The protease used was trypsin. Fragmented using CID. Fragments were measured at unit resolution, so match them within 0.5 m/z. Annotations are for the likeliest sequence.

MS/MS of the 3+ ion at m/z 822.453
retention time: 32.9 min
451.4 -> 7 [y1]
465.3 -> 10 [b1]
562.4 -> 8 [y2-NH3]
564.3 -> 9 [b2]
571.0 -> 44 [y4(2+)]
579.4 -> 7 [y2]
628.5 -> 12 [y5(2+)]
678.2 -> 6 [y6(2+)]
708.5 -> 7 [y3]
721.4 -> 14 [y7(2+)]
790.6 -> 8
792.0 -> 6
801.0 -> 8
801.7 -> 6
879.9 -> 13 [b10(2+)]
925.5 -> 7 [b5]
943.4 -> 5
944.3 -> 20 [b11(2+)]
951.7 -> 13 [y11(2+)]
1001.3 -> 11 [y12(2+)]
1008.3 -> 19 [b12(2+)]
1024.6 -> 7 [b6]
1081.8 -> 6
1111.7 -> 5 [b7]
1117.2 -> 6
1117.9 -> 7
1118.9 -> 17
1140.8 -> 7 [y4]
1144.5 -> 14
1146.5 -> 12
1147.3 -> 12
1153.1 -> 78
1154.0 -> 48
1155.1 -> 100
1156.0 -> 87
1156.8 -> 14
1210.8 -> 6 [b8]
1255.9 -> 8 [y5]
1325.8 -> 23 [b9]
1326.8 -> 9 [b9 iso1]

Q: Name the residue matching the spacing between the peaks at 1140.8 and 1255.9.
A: Gap: 115.1 | Match: aspartate (D) | Residue mass: 115.0

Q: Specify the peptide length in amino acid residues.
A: A total of 13 residues.

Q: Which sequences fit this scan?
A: [TMTpro]-C[Carbamidomethyl]VSC[Carbamidomethyl]NVSVDK[TMTpro]EQK[TMTpro] (0.99)